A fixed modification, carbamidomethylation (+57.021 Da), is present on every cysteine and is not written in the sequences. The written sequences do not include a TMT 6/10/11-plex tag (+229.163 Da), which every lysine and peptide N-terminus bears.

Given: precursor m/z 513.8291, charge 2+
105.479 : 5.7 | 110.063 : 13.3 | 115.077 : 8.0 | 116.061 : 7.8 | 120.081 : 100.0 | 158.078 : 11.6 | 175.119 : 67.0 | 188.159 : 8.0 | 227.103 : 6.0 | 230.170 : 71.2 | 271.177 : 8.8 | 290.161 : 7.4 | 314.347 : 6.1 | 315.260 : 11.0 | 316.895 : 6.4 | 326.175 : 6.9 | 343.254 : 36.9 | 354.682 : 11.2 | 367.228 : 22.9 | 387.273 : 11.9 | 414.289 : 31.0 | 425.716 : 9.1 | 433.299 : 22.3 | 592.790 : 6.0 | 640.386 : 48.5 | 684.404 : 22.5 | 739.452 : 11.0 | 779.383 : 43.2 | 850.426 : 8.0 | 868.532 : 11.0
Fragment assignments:
ion	m/z
y1	175.12
intact tag	230.17
y2-NH3	271.18
a1	315.26
b1	343.25
y3	387.27
b2	414.29
b4	640.39
y6	684.40
b5	739.45
Potential peptides: {"LAPEVLR": "medium", "IAPEVLR": "very low"}

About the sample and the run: Source species: Homo sapiens. The sample: material: secretome (cell culture supernatant). enzyme=trypsin. Data acquired on Q Exactive.